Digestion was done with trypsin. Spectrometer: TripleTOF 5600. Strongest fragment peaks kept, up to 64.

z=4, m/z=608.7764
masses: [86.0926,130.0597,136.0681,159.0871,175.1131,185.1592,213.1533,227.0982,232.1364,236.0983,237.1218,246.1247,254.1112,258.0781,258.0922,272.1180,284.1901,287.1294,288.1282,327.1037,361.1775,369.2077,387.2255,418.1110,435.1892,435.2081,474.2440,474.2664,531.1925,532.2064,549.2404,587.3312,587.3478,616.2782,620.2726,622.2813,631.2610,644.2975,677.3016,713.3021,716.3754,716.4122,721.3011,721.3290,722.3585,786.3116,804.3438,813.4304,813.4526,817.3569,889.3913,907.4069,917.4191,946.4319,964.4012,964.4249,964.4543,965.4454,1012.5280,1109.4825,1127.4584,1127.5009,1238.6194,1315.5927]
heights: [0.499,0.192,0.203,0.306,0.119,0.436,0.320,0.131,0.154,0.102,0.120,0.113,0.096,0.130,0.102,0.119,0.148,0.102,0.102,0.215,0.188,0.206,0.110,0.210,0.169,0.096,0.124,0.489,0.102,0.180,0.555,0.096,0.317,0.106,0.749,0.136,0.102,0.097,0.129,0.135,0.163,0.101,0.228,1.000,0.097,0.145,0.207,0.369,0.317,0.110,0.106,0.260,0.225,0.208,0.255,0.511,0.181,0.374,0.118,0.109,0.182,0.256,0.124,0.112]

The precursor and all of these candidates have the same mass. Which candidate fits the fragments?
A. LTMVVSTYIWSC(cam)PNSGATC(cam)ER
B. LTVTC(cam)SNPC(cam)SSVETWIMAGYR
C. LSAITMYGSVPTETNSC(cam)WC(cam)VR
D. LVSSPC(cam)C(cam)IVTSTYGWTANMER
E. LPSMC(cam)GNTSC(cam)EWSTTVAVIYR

Selected: D, LVSSPC(cam)C(cam)IVTSTYGWTANMER.

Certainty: very strong, 99%
Annotation: 287.1294 -> y2-NH3, 369.2077 -> b4-H2O, 387.2255 -> b4, 435.2081 -> y3, 549.2404 -> y4, 620.2726 -> y5, 644.2975 -> b6, 721.3290 -> y6, 786.3116 -> b7-H2O, 804.3438 -> b7, 889.3913 -> y7-H2O, 907.4069 -> y7, 917.4191 -> b8, 946.4319 -> y8-H2O, 964.4249 -> y8, 1109.4825 -> y9-H2O, 1127.5009 -> y9, 1315.5927 -> y11